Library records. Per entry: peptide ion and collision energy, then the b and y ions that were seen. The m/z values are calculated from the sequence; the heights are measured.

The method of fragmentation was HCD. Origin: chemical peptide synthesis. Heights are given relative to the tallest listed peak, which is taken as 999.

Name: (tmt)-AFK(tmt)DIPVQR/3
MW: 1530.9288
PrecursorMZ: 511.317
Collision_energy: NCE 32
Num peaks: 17
175.1190 280 y1
301.2073 40 b1
303.1775 20 y2
403.2704 30 b3²⁺
448.2757 20 b2
460.7839 999 b4²⁺
499.2987 170 y4
517.3259 649 b5²⁺
542.8375 40 y7²⁺
565.8524 130 b6²⁺
612.3828 450 y5
615.3865 390 b7²⁺
616.3716 130 y8²⁺
679.4158 240 b8²⁺
727.4097 30 y6
920.5605 20 b4
1033.6447 20 b5

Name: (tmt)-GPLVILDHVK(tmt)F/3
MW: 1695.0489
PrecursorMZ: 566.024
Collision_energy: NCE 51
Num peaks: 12
287.1917 320 b1
380.2394 20 y4²⁺
384.2444 110 b2
497.3285 999 b3
523.3442 430 y2
596.3969 809 b4
622.4125 170 y3
709.4810 170 b5
759.4715 40 y4
822.5651 30 b6
874.4984 20 y5
937.5920 100 b7

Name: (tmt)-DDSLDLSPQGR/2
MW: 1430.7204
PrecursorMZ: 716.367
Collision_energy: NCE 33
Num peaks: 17
175.1190 230 y1
232.1404 50 y2
345.1971 200 b1
457.2518 150 y4
460.2241 410 b2
544.2838 130 y5
547.2561 40 b3
657.3679 999 y6
660.3402 40 b4
772.3948 110 y7
775.3671 949 b5
885.4789 50 y8
888.4512 190 b6
972.5109 320 y9
975.4832 430 b7
1087.5378 190 y10
1257.6160 50 b10

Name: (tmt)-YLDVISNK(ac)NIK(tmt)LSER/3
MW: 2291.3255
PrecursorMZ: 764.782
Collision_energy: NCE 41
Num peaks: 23
175.1190 440 y1
304.1616 50 y2
391.1936 90 y3
393.2336 350 b1
431.2714 20 y5²⁺
504.2776 100 y4
506.3176 130 b2
544.8349 40 y7²⁺
602.8424 40 b8²⁺
621.3445 999 b3
629.8876 50 y8²⁺
720.4130 440 b4
730.4252 80 y10²⁺
786.9672 40 y11²⁺
833.4970 160 b5
836.5014 40 y12²⁺
861.5355 60 y5
894.0148 30 y13²⁺
920.5291 70 b6
1088.6625 50 y7
1258.7681 50 y8
1372.8110 80 y9
1459.8430 80 y10

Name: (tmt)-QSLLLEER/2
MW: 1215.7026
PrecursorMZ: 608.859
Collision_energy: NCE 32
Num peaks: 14
175.1190 559 y1
304.1616 999 y2
358.2288 250 b1
433.2041 30 y3
445.2608 130 b2
546.2882 50 y4
558.3448 280 b3
659.3723 70 y5
671.4290 559 b4
772.4564 70 y6
784.5130 380 b5
859.4883 250 y7
913.5556 649 b6
1042.5981 220 b7

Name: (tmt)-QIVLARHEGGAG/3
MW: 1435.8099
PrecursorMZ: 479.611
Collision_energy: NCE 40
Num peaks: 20
147.0764 170 y2
204.0979 20 y3
261.1194 10 y4
358.2288 430 b1
434.2252 10 y9²⁺
455.8054 310 b6²⁺
471.3128 999 b2
524.3349 190 b7²⁺
527.2208 40 y6
570.3813 410 b3
588.8561 60 b8²⁺
617.3669 80 b9²⁺
645.8776 190 b10²⁺
683.3220 30 y7
683.4653 70 b4
754.3591 130 y8
754.5024 30 b5
867.4431 90 y9
910.6036 10 b6
966.5115 10 y10

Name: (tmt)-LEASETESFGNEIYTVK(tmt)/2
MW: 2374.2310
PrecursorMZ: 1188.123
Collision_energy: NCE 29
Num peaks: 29
343.2543 270 b1
376.2757 999 y1
472.2969 480 b2
475.3441 280 y2
543.3340 300 b3
576.3918 480 y3
630.3660 180 b4
739.4551 529 y4
759.4086 360 b5
852.5392 210 y5
860.4563 210 b6
981.5818 100 y6
989.4989 440 b7
1076.5309 250 b8
1095.6248 70 y7
1152.6462 350 y8
1223.5994 200 b9
1280.6207 180 b10
1299.7146 160 y9
1386.7467 280 y10
1394.6637 90 b11
1515.7892 160 y11
1523.7063 270 b12
1616.8369 130 y12
1636.7904 180 b13
1799.8536 120 b14
1832.9115 60 y14
1900.9014 70 b15
1903.9486 80 y15